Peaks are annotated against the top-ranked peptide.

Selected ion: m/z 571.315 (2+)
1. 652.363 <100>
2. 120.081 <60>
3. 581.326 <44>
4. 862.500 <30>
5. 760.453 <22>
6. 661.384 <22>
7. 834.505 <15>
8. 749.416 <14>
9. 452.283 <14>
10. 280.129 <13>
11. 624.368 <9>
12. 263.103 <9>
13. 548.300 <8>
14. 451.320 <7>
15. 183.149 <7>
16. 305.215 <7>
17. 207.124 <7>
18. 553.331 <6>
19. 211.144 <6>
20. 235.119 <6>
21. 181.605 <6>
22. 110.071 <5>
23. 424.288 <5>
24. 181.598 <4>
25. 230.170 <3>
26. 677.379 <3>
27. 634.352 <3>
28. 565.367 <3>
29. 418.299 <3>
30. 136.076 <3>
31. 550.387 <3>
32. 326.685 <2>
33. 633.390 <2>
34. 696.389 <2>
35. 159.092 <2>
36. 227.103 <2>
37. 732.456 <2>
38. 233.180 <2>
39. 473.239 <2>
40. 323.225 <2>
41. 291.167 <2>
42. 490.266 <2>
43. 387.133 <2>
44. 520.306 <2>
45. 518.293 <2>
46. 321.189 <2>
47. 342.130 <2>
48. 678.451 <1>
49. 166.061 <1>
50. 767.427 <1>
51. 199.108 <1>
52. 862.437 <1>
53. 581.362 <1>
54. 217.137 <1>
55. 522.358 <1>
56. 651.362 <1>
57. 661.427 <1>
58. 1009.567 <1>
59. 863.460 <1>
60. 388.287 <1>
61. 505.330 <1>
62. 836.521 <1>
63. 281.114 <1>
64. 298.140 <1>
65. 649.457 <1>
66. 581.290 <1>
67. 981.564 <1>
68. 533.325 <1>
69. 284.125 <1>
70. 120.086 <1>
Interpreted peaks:
652.36 → b(3)
120.08 → imm(F)
581.33 → b(2)
862.50 → b(5)
834.51 → a(5)
749.42 → b(4)
452.28 → b(1)
280.13 → y(2)
624.37 → a(3)
263.10 → y(2)-NH3
183.15 → internal PL-CO
305.22 → whole tag
553.33 → a(2)
211.14 → internal PL
424.29 → a(1)
634.35 → b(3)-H2O
473.24 → y(4)-NH3
490.27 → y(4)
1009.57 → b(6)
298.14 → internal EAP
Sequence: [TMTpro]-FEAPLFN [confident, 98%]
Mods: a TMTpro tag on the N-terminus; From protein: NADH-ubiquinone oxidoreductase 75 kDa subunit, mitochondrial (Ndufs1, Q91VD9); Protein's organism: Mus musculus; Order not shown by the fragments: none

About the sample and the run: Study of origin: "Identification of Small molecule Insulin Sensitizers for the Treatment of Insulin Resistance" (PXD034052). The sample was sourced from Mus musculus. Experimental condition: multiplex: pooled TMTpro-16plex channels of mixed experimental conditions. The protein sample was treated with trypsin for digestion. Instrument = Orbitrap Eclipse; fragmentation = HCD.